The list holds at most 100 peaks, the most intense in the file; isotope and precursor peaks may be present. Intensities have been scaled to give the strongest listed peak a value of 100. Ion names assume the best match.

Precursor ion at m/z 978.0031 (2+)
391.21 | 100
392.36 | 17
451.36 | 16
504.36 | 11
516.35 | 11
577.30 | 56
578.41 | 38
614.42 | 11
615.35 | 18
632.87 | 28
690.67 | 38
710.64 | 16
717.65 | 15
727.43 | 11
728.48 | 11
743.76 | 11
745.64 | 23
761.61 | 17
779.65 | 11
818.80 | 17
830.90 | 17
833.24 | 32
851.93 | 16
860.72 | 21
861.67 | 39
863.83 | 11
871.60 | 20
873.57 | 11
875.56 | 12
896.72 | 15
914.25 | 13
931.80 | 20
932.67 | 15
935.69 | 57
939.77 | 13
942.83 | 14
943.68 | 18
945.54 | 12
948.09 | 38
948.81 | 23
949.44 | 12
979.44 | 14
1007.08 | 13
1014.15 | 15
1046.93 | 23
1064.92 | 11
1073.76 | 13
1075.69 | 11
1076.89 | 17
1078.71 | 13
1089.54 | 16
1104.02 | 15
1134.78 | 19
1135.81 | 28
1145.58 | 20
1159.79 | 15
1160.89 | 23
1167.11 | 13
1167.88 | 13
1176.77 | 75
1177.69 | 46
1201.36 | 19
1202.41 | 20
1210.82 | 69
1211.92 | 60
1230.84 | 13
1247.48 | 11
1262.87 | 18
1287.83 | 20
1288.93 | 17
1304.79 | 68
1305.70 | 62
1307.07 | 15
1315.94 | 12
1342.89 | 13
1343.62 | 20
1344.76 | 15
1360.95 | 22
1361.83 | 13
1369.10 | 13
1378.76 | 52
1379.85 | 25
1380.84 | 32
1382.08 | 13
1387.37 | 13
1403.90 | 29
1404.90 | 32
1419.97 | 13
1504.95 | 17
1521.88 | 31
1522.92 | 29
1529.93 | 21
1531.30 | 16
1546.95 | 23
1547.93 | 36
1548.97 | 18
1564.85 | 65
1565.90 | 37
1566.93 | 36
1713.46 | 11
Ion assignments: y3 = 391.21 | y4 = 577.30 | y5 = 690.67 | y6 = 861.67 | y8 = 1089.54 | y9 = 1176.77 | y10 = 1304.79 | y11 = 1403.90 | y12 = 1504.95 | b4 = 451.36 | b12 = 1378.76 | b13 = 1564.85 | y3 13C = 392.36 | y9 13C = 1177.69 | y10 13C = 1305.70 | b12 13C = 1379.85 | b13 13C = 1565.90
Plausible peptides:
- FTDSTVQSDIK(carb)LWPFK, probability 90%
Calculated monoisotopic mass: 1953.9836 Da | Observed mass: 1953.992 Da

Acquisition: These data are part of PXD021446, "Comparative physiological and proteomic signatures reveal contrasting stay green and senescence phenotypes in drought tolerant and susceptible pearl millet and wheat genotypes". The study covers Triticum aestivum and [Pennisetum] glaucum subsp. monodii. Experimental condition: extract: total protein, SDS-PAGE pre-fractionated, in-gel tryptic digest. Digestion of the proteins employed trypsin. Fragmentation was carried out by CID, with LTQ Orbitrap Elite as the instrument. Fragment masses are of low resolution, good to about 0.5 m/z.